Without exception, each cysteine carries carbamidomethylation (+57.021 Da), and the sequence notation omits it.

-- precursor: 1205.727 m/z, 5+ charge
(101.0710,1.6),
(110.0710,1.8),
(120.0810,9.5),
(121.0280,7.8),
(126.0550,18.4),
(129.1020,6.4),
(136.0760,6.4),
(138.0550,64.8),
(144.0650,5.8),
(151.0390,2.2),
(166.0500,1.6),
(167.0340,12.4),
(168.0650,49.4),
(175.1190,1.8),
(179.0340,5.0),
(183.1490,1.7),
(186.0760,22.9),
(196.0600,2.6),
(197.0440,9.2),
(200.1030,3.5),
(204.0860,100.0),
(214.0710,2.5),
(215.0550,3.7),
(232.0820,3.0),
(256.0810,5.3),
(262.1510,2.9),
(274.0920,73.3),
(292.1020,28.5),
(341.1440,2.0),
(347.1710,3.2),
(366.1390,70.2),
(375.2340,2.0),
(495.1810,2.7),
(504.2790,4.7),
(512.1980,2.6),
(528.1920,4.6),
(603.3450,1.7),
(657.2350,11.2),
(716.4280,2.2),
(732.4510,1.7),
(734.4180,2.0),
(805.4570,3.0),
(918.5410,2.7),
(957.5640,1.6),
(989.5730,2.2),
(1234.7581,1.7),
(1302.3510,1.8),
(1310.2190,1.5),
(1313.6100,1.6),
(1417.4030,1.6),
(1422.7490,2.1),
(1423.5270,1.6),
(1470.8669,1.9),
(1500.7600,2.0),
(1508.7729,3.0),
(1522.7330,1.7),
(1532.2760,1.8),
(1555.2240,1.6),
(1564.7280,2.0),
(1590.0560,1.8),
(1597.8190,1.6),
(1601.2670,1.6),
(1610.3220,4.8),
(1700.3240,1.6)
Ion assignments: {"175.1190": "y1+ +R", "262.1510": "y2+ +S", "375.2340": "y3+ +I", "504.2790": "y4+ +E", "603.3450": "y5+ +V", "716.4280": "y6+ +L", "957.5640": "y8+ +LQ", "734.4180": "b7+", "805.4570": "b8+ +A", "918.5410": "b9+ +L", "989.5730": "b10+ +A", "138.0550": "ox HexNAc fragment", "144.0650": "ox HexNAc fragment", "168.0650": "ox HexNAc-2H2O", "186.0760": "ox HexNAc-H2O", "204.0860": "ox HexNAc", "274.0920": "ox NeuAc-H2O", "292.1020": "ox NeuAc", "366.1390": "ox HexHexNAc", "512.1980": "ox HexHexNAcFuc", "528.1920": "ox Hex2HexNAc", "657.2350": "ox HexHexNAcNeuAc", "1508.7729": "Y0++", "1610.3220": "Y1++", "101.0710": "Imm-Q", "110.0710": "Imm-H", "120.0810": "Imm-F", "136.0760": "Imm-Y"}
Proposed sequence: VVHAVEVALATFNAESN(+3007.06)GSYLQLVEISR selected as M+1
Probability correct: 90%
Elemental formula: C249H400N44O126
Monoisotopic mass: 6022.6245 Da
Explained intensity: 80%
Bonds covered: 11 of 27
Source protein: Alpha-2-HS-glycoprotein (AHSG, P12763)
Protein's organism: Bos taurus
Order not shown by the fragments: V1-V7, T11-Y20, L21-Q22

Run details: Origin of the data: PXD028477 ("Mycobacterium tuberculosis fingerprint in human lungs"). Organisms in this study: Homo sapiens and Mycobacterium tuberculosis H37Rv. EBC lyophilised; 35 µg protein in 5% SDS, TCEP/chloroacetamide, S-Trap trypsin digestion; nanoLC C18 50 cm, 60 min gradient, Q Exactive HF-X DDA top12 HCD; Mascot search against human and M. tuberculosis H37Rv. Recorded for this sample: material: exhaled breath condensate; extract: total protein, trypsin digest. enzyme=trypsin. The measurements were made on Q Exactive HF-X.